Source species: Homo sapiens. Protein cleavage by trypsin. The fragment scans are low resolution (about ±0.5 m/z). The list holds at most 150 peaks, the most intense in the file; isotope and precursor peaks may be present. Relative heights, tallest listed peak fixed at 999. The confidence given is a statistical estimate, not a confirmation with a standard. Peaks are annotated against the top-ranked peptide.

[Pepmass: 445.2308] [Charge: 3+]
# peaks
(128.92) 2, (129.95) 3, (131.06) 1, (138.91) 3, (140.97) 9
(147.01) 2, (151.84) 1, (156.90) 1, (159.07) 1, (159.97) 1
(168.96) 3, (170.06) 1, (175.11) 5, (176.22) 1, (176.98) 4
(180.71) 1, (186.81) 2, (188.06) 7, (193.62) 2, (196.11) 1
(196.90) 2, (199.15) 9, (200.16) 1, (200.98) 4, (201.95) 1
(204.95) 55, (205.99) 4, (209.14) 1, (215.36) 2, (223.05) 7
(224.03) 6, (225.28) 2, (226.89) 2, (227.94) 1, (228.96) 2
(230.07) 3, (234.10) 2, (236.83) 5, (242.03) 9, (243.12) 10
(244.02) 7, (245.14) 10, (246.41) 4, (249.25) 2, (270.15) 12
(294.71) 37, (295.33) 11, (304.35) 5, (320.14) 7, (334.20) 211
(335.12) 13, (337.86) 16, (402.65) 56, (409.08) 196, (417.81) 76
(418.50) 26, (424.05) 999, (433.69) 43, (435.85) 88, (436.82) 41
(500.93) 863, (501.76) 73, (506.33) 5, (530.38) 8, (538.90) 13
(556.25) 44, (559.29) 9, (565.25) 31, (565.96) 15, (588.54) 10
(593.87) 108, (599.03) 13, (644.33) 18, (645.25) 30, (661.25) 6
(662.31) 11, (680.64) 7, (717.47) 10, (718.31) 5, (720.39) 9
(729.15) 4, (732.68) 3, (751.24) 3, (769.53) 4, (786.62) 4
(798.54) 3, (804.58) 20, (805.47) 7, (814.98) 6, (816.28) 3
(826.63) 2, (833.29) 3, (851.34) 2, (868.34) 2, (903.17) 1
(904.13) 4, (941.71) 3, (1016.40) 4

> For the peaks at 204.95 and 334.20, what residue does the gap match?
The residue mass of glutamate (E) is 129.04, which matches the gap of 129.25.

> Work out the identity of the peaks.
b(2) at 204.95, y(5)^2+ at 294.71, b(3) at 334.20, b(8)-NH3^2+ at 409.08, y(9)^2+ at 500.93, y(10)-H2O^2+ at 556.25, y(10)^2+ at 565.25, y(11)^2+ at 593.87

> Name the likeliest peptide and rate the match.
M(+15.99)GEPVSESVVKR (firm, 99%)

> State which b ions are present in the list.
b2 and b3.

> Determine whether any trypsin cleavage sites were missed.
Cleavage did not occur after K11; the total is 1.

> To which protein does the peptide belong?
Zinc finger transcription factor Trps1 (TRPS1, Q9UHF7), residues 756 to 767.

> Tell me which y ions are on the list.
y5, y9, y10 and y11.